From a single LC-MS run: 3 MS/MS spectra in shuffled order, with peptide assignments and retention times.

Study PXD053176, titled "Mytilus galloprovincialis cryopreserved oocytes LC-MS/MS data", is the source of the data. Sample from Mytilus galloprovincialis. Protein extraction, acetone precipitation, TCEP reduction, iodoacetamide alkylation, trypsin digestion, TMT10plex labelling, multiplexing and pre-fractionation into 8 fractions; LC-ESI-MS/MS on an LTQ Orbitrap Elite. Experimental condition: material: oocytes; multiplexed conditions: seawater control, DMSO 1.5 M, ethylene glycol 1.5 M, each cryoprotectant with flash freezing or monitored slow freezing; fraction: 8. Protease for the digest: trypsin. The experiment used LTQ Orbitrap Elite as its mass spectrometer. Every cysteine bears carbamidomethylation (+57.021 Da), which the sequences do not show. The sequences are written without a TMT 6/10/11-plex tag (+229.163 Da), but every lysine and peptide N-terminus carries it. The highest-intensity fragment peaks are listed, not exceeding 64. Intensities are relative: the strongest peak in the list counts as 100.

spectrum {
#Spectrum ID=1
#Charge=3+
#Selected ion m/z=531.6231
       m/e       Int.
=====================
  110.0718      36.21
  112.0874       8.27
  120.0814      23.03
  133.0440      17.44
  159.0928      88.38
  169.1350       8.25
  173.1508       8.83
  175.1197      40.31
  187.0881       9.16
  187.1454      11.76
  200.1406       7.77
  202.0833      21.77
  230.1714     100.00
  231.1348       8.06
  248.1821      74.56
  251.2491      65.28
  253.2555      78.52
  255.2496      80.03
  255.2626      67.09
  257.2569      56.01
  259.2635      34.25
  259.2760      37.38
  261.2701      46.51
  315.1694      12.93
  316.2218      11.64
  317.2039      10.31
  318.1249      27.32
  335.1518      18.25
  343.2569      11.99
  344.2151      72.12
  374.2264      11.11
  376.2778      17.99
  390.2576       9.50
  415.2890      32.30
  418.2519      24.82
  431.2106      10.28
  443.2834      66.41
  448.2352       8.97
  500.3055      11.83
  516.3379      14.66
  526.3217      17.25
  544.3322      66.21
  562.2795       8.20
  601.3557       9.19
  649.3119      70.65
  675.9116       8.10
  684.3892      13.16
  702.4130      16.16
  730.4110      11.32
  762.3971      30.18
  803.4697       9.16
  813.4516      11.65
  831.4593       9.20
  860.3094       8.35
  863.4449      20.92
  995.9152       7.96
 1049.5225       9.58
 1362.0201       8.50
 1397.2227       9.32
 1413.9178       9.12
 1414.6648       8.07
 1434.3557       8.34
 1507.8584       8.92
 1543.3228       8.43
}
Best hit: NVTWTLSNLCR (confident)
Ions assigned: whole tag (230.1714) | imm W (159.0928) | b1 (344.2151) | y5 (649.3119) | b2 (443.2834) | b3 (544.3322) | y1 (175.1197) | a2 (415.2890) | y6 (762.3971) | y2-NH3 (318.1249) | y7 (863.4449) | y2 (335.1518) | imm C(cam) (133.0440) | b3-H2O (526.3217) | a4 (702.4130) | a3 (516.3379) | internal LSN (315.1694) | b5-H2O (813.4516) | a1 (316.2218) | b4 (730.4110) | y3-NH3 (431.2106) | y8 (1049.5225) | b5 (831.4593) | a5 (803.4697) | y3 (448.2352) | imm R-NH3 (112.0874) | y4 (562.2795)
Retention time: 131.1 min

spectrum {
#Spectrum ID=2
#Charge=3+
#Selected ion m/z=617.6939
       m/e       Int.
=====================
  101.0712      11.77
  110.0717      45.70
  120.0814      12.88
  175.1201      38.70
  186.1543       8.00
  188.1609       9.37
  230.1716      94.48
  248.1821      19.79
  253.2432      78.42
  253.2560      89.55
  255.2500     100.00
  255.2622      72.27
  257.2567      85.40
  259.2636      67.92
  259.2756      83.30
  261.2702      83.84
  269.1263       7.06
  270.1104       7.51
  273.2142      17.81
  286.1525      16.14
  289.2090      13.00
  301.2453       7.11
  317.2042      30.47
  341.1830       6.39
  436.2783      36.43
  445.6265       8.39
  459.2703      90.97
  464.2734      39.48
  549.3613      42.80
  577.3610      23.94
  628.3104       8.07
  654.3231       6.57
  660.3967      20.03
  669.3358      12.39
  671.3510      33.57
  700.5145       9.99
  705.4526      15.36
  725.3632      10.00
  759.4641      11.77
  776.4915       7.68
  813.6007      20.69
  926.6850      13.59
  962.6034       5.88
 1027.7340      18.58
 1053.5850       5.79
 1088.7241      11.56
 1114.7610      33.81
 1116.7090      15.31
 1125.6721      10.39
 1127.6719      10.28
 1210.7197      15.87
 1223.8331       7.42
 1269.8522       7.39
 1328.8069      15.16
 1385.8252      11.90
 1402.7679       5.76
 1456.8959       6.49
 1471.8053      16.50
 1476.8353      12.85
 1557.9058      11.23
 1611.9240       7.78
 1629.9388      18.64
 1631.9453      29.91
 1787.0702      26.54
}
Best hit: SFIM(+15.99)VKPDGVQR (confident)
Ions assigned: whole tag (230.1716) | y4 (459.2703) | a3 (549.3613) | b2 (464.2734) | y1 (175.1201) | a2 (436.2783) | y6 (671.3510) | b1 (317.2042) | b3 (577.3610) | b4-CH4SO (660.3967) | y2-NH3 (286.1525) | y9-CH4SO (1210.7197) | b8-CH4SO (1328.8069) | a1 (289.2090) | imm F (120.0814) | b9-CH4SO (1385.8252) | imm Q (101.0712) | b5-CH4SO (759.4641) | y8 (1127.6719) | internal PDG (270.1104) | y6-NH3 (654.3231)
Retention time: 100.1 min

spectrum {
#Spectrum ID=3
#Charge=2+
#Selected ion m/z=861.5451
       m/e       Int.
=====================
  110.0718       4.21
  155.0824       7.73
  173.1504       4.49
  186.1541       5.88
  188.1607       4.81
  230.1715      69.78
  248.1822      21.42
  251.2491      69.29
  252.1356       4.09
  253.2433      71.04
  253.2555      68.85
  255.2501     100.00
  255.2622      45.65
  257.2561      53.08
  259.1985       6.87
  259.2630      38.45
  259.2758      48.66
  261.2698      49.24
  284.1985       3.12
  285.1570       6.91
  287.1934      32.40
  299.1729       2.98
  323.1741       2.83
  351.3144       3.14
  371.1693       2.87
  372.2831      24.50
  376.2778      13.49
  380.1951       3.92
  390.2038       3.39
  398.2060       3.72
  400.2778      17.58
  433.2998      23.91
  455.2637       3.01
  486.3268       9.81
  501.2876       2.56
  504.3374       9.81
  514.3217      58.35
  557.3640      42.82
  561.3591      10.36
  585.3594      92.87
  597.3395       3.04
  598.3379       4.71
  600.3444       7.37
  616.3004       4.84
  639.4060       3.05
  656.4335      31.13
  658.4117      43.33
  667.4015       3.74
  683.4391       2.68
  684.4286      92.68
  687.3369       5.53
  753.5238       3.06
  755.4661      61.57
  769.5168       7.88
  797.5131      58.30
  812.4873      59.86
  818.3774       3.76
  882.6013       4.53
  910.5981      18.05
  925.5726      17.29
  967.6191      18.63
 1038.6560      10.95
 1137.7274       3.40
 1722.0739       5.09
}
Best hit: GINAVLLGPPGAGK (confident)
Ions assigned: b4 (585.3594) | b5 (684.4286) | whole tag (230.1715) | y6 (755.4661) | y7 (812.4873) | b3 (514.3217) | b6 (797.5131) | y5 (658.4117) | a4 (557.3640) | b1 (287.1934) | a5 (656.4335) | a2 (372.2831) | y2 (433.2998) | b8 (967.6191) | b7 (910.5981) | b2 (400.2778) | y8 (925.5726) | y1 (376.2778) | y9 (1038.6560) | y4 (561.3591) | a3 (486.3268) | y3 (504.3374) | a6 (769.5168) | internal GP (155.0824) | internal NAV (285.1570) | a1 (259.1985) | p (1722.0739) | a7 (882.6013) | internal GPP (252.1356) | internal PPGAG (380.1951) | b5-NH3 (667.4015) | y10 (1137.7274) | internal AVL (284.1985) | internal INA (299.1729) | internal PPGA (323.1741)
Retention time: 132.5 min